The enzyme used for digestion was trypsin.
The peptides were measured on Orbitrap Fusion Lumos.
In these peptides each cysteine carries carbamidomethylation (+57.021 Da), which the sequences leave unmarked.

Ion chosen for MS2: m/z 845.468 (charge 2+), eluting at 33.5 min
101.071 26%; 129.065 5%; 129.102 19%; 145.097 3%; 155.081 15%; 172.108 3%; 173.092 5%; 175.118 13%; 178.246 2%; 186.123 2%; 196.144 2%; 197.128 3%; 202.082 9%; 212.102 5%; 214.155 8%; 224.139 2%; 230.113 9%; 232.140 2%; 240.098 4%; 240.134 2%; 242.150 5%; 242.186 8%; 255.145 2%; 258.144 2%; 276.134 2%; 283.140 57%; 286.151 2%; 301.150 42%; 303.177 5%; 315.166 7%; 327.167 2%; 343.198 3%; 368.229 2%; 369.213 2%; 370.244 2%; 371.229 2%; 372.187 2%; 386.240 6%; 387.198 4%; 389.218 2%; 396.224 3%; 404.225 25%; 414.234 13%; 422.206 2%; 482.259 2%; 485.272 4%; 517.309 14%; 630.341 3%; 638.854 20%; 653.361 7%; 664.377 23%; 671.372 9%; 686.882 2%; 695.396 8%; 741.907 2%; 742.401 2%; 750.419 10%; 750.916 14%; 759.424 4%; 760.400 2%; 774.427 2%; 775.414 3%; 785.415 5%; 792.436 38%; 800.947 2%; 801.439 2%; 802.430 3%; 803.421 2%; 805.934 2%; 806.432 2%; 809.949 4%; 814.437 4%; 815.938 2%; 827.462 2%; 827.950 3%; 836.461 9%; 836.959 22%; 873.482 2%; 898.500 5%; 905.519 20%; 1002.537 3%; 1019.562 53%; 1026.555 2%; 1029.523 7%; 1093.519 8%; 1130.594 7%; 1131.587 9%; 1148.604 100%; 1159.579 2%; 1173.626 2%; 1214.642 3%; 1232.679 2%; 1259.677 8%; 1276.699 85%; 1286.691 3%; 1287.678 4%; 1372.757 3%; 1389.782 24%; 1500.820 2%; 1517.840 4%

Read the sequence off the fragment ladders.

The neutral mass calculated from the precursor m/z 845.468 and charge 2+ is 1688.921 Da.

Reading from the C-terminal end, the y series starts at water plus a proton (19.018):
y1 175.118: +156.100 = R
y2 303.177: +128.059 = Q
y3 404.225: +101.048 = T
y4 517.309: +113.084 = L/I
y5 664.377: +147.068 = F
y6 792.436: +128.059 = Q
y7 905.519: +113.083 = L/I
y8 1019.562: +114.043 = N
y9 1148.604: +129.042 = E
y10 1276.699: +128.095 = K
y11 1389.782: +113.083 = L/I
y12 1517.840: +128.058 = Q
Going from the last y ion to the whole peptide (MH+): 172.09 = perhaps A + T (order unknown)

Stepping through the b ions from the N-terminus, beginning from a proton (1.007):
b2 173.092: +172.085 = perhaps A + T (order unknown)
b3 301.150: +128.058 = Q
b4 414.234: +113.084 = L/I
b6 671.372: +257.138 = perhaps E + K, or R + T (order unknown)
b7 785.415: +114.043 = N
b8 898.500: +113.085 = L/I
b9 1026.555: +128.055 = Q
b10 1173.626: +147.071 = F

These singly charged ions give only part of the sequence: <gap 172.085>QLKENLQFLTQR. Read L as L or I.

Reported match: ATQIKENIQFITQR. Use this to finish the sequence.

172.085 = AT (calculated 172.085)
The peptide's calculated mass is 1688.921 Da.

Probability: 0.99
Peak assignments:
101.071,immonium Q
145.097,a2
155.081,b2-H2O
173.092,b2
175.118,y1
212.102,internal TQ-H2O
214.155,internal QI-CO
230.113,internal TQ
240.134,internal KE-H2O
242.150,internal QI
242.186,internal IK
258.144,internal KE
276.134,internal QF
283.140,b3-H2O
286.151,y2-NH3
301.150,b3
303.177,y2
343.198,internal TQI
370.244,internal QIK
371.229,internal IKE
372.187,internal KEN
386.240,a4
387.198,y3-NH3
389.218,internal IQF
396.224,b4-H2O
404.225,y3
414.234,b4
485.272,internal IKEN
517.309,y4
630.341,y10-NH3 2+
638.854,y10 2+
653.361,b6-H2O
664.377,y5
671.372,b6
686.882,y11-NH3 2+
695.396,y11 2+
750.419,y12-H2O 2+
750.916,y12-NH3 2+
759.424,y12 2+
774.427,y6-H2O
775.414,y6-NH3
785.415,b7
792.436,y6
800.947,y13-H2O 2+
801.439,y13-NH3 2+
809.949,y13 2+
836.461,precursor-H2O 2+
836.959,precursor-NH3 2+
898.500,b8
905.519,y7
1002.537,y8-NH3
1019.562,y8
1026.555,b9
1130.594,y9-H2O
1131.587,y9-NH3
1148.604,y9
1173.626,b10
1259.677,y10-NH3
1276.699,y10
1372.757,y11-NH3
1389.782,y11
1500.820,y12-NH3
1517.840,y12